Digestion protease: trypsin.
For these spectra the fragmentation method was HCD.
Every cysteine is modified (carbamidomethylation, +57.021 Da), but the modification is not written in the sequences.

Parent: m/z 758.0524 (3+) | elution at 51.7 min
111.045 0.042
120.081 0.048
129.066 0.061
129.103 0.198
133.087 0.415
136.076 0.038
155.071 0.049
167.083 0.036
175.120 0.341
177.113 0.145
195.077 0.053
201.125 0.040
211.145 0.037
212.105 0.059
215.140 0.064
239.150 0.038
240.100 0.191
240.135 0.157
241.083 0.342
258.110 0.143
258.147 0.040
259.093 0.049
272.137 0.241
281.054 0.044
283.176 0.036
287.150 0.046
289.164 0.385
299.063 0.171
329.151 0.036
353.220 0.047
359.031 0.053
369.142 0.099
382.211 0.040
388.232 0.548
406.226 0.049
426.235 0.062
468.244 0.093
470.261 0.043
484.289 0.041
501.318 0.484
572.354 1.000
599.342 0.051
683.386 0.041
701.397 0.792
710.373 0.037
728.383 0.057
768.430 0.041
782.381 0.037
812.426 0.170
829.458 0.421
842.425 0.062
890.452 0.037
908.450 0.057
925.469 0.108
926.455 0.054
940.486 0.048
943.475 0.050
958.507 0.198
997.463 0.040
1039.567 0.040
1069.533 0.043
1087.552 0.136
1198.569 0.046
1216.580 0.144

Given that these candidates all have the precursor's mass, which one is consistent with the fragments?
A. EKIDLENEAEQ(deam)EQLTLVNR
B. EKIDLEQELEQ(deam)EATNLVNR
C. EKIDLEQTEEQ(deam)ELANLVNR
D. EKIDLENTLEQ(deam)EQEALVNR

The peptide is EKIDLENTLEQ(deam)EQEALVNR (D). Count of matched b and y ions: 8 for A, 7 for B, 7 for C and 15 for D.

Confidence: confident
Identified fragments:
175.120: y1
289.164: y2
388.232: y3
501.318: y4
572.354: y5
701.397: y6
829.458: y7
958.507: y8
1087.552: y9
1216.580: y10
258.147: b2
599.342: b5
728.383: b6
842.425: b7
943.475: b8
272.137: y2-NH3
484.289: y4-NH3
683.386: y6-H2O
812.426: y7-NH3
406.226: y7-H2O(2+)
940.486: y8-H2O
1069.533: y9-H2O
1198.569: y10-H2O
240.135: b2-H2O
353.220: b3-H2O
177.113: b3-H2O(2+)
468.244: b4-H2O
710.373: b6-H2O
925.469: b8-H2O
926.455: b8-NH3
215.140: internal TL
240.100: internal EQ-H2O
241.083: internal EQ(deam)-H2O
258.110: internal EQ
259.093: internal EQ(deam)